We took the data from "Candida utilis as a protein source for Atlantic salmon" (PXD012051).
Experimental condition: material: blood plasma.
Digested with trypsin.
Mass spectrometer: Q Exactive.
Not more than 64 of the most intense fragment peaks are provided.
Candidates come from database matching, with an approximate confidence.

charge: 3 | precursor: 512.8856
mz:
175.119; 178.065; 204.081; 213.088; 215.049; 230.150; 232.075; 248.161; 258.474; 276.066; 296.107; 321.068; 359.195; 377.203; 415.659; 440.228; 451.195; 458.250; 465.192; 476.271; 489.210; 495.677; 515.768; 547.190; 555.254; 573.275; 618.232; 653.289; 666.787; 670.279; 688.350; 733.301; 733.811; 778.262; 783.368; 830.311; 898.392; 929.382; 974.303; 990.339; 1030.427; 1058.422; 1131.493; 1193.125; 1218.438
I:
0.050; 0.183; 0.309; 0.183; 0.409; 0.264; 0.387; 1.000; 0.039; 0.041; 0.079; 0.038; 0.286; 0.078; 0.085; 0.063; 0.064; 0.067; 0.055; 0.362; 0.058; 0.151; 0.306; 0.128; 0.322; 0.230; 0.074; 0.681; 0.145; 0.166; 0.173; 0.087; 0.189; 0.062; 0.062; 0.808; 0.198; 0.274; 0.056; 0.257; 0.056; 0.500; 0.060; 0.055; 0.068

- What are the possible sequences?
  AC[Carbamidomethyl]C[Carbamidomethyl]DDRAPDVETK (confidence 99%)

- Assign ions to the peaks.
  a2: 204.081
PD internal: 213.088
y2-H2O: 230.150
b2: 232.075
y2: 248.161
C[Carbamidomethyl]D internal: 276.066
C[Carbamidomethyl]C[Carbamidomethyl] internal: 321.068
y3-H2O: 359.195
y3: 377.203
DRAP internal: 440.228
y8^2: 458.250
y4: 476.271
y12^3: 489.210
y9^2: 515.768
C[Carbamidomethyl]DDR internal: 547.190
y10^2: 573.275
y11^2: 653.289
y6: 688.350
y12^2: 733.301
b6: 778.262